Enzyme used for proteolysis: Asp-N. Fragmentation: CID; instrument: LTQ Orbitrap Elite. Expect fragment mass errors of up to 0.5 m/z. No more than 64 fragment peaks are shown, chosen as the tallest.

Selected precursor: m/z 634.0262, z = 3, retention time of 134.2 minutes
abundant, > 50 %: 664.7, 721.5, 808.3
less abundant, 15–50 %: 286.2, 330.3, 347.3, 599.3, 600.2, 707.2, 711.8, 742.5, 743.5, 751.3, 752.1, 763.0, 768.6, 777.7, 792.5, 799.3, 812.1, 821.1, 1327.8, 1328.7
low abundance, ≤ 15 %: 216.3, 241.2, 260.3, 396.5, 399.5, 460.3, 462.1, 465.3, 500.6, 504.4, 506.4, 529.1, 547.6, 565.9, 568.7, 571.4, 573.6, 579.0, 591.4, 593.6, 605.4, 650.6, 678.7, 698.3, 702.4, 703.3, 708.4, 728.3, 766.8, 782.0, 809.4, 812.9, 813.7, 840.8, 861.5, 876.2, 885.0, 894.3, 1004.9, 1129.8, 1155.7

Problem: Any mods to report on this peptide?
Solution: No modification to report.

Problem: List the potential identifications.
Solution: DAVLTTLNELKELLSQI
Confidence: 0.99
Not ruled out: none in contention

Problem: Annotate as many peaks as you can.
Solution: {"260.3": "y2", "347.3": "y3", "460.3": "y4", "573.6": "y5", "702.4": "y6", "650.6": "y11^2+", "751.3": "y13^2+", "808.3": "y14^2+", "286.2": "b3", "1327.8": "b12", "664.7": "b12^2+", "777.7": "b14^2+", "821.1": "b15^2+", "885.0": "b16^2+", "768.6": "b14-H2O^2+", "812.1": "b15-H2O^2+", "876.2": "b16-H2O^2+", "1328.7": "b12 M+1"}

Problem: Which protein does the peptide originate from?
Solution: Uncharacterized protein C12G12.07c (SPAC12G12.07c, Q09871), residues 70 to 86.